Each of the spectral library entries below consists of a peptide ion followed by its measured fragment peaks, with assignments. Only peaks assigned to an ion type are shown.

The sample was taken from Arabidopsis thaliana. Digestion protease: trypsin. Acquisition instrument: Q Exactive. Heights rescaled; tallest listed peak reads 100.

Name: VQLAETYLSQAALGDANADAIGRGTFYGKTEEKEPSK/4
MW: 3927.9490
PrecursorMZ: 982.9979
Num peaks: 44
331.197 4 y3
341.224 4 b3
442.236 1 y4-18
541.303 1 b5
642.348 1 b6
717.376 1 y6
787.410 3 b7-18
805.405 2 b7
847.752 3 y24^3
885.446 4 y25^3
900.482 1 b8-18
907.456 2 y16^2
909.120 5 y26^3
918.487 1 b8
932.799 5 y27^3
947.476 2 y8
955.493 9 y17-17^2
975.492 3 y28^3
999.515 8 y18^2
1004.502 9 y29^3
1042.191 7 y30^3
1057.033 4 y19^2
1092.552 5 y20^2
1096.532 7 y31^3
1130.230 6 y32^3
1132.577 3 y10
1149.578 9 y21^2
1173.249 6 y33^3
1185.096 22 y22^2
1233.594 6 y23-18^2
1234.616 16 y35^3
1242.608 14 y23^2
1262.104 8 y24-18^2
1271.116 100 y24^2
1327.658 56 y25^2
1354.674 4 y26-17^2
1363.179 57 y26^2
1389.684 5 y27-18^2
1398.696 48 y27^2
1454.219 3 y28-17^2
1462.734 14 y28^2
1497.733 7 y29-17^2
1506.238 56 y29^2
1562.787 15 y30^2
How sure: 99%

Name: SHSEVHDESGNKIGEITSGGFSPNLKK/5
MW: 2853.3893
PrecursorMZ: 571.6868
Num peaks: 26
343.714 17 y6^2
396.671 15 b7^2
461.192 12 b8^2
502.344 18 y4
517.782 10 y10^2
536.239 18 b15^3
540.237 13 b5
573.942 12 b16^3
590.238 17 b11^2
599.394 100 y5
654.293 13 b12^2
655.631 8 b19^3
674.646 31 b20^3
686.425 52 y6
717.887 26 y14^2
803.858 26 b15^2
833.489 7 y7
860.406 21 b16^2
890.500 11 y8
947.541 23 y9
1002.462 7 b20-18^2
1002.955 10 b20-17^2
1011.460 57 b20^2
1034.568 30 y10
1135.613 16 y11
1179.470 16 b11
How sure: 99%